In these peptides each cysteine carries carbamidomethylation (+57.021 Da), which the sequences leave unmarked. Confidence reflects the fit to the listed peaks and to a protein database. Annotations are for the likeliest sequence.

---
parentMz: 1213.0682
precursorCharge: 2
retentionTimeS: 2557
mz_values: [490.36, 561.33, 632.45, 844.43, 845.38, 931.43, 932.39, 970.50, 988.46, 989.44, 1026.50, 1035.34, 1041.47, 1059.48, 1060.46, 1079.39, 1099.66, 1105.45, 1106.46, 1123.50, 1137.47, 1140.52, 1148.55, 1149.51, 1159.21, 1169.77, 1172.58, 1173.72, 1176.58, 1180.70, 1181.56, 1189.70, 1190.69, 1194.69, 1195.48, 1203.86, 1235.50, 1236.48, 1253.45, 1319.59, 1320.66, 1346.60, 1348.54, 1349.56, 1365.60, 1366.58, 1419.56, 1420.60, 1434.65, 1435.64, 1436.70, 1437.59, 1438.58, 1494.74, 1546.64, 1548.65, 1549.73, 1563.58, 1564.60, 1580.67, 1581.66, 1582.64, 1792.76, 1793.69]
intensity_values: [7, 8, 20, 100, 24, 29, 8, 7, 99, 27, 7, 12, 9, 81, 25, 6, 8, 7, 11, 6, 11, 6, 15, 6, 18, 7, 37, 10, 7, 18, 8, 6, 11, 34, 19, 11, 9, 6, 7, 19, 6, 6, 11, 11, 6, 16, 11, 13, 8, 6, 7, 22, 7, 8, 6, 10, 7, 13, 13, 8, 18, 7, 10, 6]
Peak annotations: 490.36 (y4) | 561.33 (y5) | 632.45 (y6) | 844.43 (y8) | 931.43 (y9) | 988.46 (y10) | 1059.48 (y11) | 1172.58 (y12) | 1319.59 (y13) | 1434.65 (y14) | 1548.65 (y15) | 1792.76 (y17) | 1035.34 (y19^2+) | 1106.46 (b9) | 1253.45 (b10) | 1366.58 (b11) | 1437.59 (b12) | 1494.74 (b13) | 1581.66 (b14) | 970.50 (y10-H2O) | 1041.47 (y11-H2O) | 1026.50 (y19-H2O^2+) | 1235.50 (b10-H2O) | 1348.54 (b11-H2O) | 1349.56 (b11-NH3) | 1419.56 (b12-H2O) | 1420.60 (b12-NH3) | 1563.58 (b14-H2O) | 1203.86 (precursor-H2O^2+) | 845.38 (y8 13C) | 932.39 (y9 13C) | 989.44 (y10 13C) | 1060.46 (y11 13C) | 1173.72 (y12 13C) | 1320.66 (y13 13C) | 1435.64 (y14 13C) | 1438.58 (b12 13C) | 1549.73 (y15 13C) | 1564.60 (b14-H2O 13C) | 1582.64 (b14 13C)
Interpretation: ILEYNN[Deamidated]ENDFLAGSPDAAIDSR
Est. probability: 0.45
Alternative assignments: ILEYNNEN[Deamidated]DFLAGSPDAAIDSR (prob. 0.35); ILEYN[Deamidated]NENDFLAGSPDAAIDSR (prob. 0.10)
The fragments leave the site open.

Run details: Sample conditions: run type: standard; material: synthetic tryptic peptide pool. Acquired on Orbitrap Fusion ETD with CID. MS2 resolution: low (0.5 m/z tolerance). Material: synthetic peptides.